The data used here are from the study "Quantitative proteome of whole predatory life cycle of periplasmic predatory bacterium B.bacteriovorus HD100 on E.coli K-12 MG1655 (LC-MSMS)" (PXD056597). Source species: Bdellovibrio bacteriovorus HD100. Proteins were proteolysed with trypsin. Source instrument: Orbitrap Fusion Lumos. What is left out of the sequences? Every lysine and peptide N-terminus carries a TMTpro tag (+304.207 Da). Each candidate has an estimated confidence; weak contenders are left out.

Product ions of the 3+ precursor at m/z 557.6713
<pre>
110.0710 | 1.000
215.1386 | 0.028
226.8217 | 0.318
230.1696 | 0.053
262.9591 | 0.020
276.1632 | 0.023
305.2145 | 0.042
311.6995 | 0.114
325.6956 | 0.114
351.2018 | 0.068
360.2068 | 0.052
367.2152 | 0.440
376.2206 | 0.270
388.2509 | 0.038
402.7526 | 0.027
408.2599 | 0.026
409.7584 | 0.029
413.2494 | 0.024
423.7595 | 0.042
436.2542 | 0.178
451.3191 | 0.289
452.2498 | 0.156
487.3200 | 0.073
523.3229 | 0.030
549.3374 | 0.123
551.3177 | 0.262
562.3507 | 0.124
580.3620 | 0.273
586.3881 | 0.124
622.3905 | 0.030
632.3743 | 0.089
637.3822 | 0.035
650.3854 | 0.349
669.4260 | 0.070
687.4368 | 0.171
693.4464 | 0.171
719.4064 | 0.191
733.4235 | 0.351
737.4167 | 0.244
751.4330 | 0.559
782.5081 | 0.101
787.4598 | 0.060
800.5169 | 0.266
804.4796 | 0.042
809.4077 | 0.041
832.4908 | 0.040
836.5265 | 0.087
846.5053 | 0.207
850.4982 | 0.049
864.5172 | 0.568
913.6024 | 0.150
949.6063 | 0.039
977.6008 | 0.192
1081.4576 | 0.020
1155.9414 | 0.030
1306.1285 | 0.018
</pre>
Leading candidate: MLTSLQLEK (confidence 0.99)
Molecular formula: C62[13C]14H133N13[15N]4O21S; Calculated mass: 1669.9934 Da; Precursor mass error: -0.8 ppm; Cleavages seen: 8 of 8; From protein: MurD protein (murD, Q6MRM3); Position in protein: 227-235; Protein's organism: Bdellovibrio bacteriovorus; Order not fixed by the main ion series: none
Fragment annotation:
intact tag 305.21
a1 408.26
b1 436.25
y1 451.32
b2 549.34
y2-H2O 562.35
y2 580.36
a3 622.39
b3-H2O 632.37
b3 650.39
y3 693.45
b4-H2O 719.41
b4 737.42
y4-NH3 804.48
b5-H2O 832.49
b5 850.50